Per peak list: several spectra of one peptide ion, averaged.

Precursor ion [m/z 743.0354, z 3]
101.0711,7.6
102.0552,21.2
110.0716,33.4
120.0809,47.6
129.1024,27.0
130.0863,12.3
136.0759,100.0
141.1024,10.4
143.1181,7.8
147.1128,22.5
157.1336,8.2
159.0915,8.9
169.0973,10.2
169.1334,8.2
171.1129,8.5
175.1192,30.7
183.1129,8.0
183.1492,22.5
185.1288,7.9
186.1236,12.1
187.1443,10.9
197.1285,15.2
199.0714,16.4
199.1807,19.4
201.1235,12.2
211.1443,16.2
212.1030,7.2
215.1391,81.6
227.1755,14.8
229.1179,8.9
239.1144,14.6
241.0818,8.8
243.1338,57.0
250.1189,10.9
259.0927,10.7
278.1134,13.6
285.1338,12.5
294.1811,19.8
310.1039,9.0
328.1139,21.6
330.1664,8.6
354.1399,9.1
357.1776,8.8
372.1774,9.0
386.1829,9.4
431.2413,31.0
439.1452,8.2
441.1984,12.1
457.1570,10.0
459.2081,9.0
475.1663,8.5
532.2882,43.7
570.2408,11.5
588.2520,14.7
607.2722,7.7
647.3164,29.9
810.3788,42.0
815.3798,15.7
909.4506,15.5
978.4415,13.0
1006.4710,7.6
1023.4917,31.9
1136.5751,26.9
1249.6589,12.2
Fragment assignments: y1+ at 147.1128 | y2+ at 294.1811 | y3+ at 431.2413 | y4+ at 532.2882 | y5+ at 647.3164 | y6+ at 810.3788 | y7+ at 909.4506 | y8+ at 1023.4917 | y9+ at 1136.5751 | y10+ at 1249.6589 | b2+ at 243.1338 | b3+ at 372.1774 | b4+ at 459.2081 | b5+ at 588.2520 | b7+ at 815.3798 | b8+ at 978.4415 | y1-H2O+ at 129.1024 | y1-NH3+ at 130.0863 | y8-NH3+ at 1006.4710 | b4-H2O+ at 441.1984 | b5-H2O+ at 570.2408 | a2+ at 215.1391 | LL-CO internal at 199.1807 | LL internal at 227.1755 | TH internal at 239.1144 | EE-H2O internal at 241.0818 | NY-CO internal at 250.1189 | EE internal at 259.0927 | NY internal at 278.1134 | HF internal at 285.1338 | SEI internal at 330.1664 | N(deam)TH internal at 354.1399 | EIN internal at 357.1776 | THF internal at 386.1829 | EESE internal at 475.1663 | E immonium at 102.0552 | H immonium at 110.0716 | F immonium at 120.0809 | Y immonium at 136.0759
Top candidate: IEESEINYLLNVYN(deam)THFK (confident, 99%)
Elemental formula: C102H151N23O33
Theoretical neutral mass: 2226.0845 Da
Backbone bonds with an ion: 15 of 17
Protein: Aerobic glycerol-3-phosphate dehydrogenase (glpD, P13035)
Organism: Escherichia coli

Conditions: Sample from Escherichia coli. The data were collected using HCD fragmentation.